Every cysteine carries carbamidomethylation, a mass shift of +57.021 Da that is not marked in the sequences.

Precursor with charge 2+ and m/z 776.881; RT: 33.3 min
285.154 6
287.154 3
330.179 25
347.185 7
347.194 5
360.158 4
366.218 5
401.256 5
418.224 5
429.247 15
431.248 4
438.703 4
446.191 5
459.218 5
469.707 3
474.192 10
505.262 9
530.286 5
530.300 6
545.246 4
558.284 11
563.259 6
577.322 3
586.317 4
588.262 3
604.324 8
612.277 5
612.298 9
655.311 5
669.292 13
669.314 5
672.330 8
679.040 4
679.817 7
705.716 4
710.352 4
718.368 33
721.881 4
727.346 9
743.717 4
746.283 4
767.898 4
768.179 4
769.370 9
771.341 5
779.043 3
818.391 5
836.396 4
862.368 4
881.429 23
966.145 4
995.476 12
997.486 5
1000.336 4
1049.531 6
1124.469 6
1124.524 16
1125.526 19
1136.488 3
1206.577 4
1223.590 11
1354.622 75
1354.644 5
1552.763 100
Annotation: 1552.763 parent; 1354.622 y12; 718.368 y7; 330.179 b3; 881.429 y8; 1125.526 y10 iso1; 1124.524 y10; 429.247 b4; 995.476 y9; 558.284 b5; 1223.590 y11; 505.262 y5; 612.298 y11++; 727.346 y13++; 604.324 y6; 672.330 b6; 530.300 a5; 655.311 b6-NH3; 347.194 y3; 401.256 a4; 418.224 y4; 818.391 b7-NH3; 669.314 y12-NH3++; 360.158 internal MVE; 586.317 y6-H2O; 1206.577 b11
Peptide: VVMVENYNVSAAEK
Confidence: almost certain
Modifications: none; Chemical formula: C67H109N17O23S; Cleavages seen: 11 of 13; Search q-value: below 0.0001; Observed mass: 1551.747 Da; Residues whose order the peaks leave open: A12-K14

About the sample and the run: Peptides were generated by digestion with trypsin.